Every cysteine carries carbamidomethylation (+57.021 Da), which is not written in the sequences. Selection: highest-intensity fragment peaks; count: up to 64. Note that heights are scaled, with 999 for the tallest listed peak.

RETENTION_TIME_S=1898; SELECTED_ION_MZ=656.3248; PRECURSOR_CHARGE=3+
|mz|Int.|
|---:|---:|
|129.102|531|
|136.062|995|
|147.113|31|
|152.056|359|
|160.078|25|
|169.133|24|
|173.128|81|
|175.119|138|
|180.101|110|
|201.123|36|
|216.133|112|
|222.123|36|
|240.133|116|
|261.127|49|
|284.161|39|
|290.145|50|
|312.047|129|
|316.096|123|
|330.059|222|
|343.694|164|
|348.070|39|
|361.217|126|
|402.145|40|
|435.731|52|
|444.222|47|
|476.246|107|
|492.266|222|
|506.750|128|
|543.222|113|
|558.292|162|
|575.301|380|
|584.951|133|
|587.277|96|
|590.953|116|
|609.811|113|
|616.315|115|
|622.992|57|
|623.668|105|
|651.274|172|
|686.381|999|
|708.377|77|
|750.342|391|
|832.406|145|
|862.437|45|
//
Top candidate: KQQS(ph)IAGSADSKPIDVSR
Reliability: 0.85
Alternative assignments: another sequence or form, probability 0.15
PTMs: phosphorylation on S4; Precursor error: +0.2 ppm; Explained intensity: 26%; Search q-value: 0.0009; Source protein: Aminoacyl tRNA synthase complex-interacting multifunctional protein 1 (AIMP1, Q12904)
Explained peaks: 175.119 (y1), 240.133 (b2-NH3), 343.694 (y6++), 361.217 (y3), 476.246 (y4), 616.315 (y12++), 623.668 (prec-H3PO4+++), 686.381 (y6), 708.377 (y14++)

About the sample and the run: The sample originates from Homo sapiens. Sample conditions: material: cancer cell line. Digestion protease: trypsin. Instrument for these spectra: Q Exactive Plus.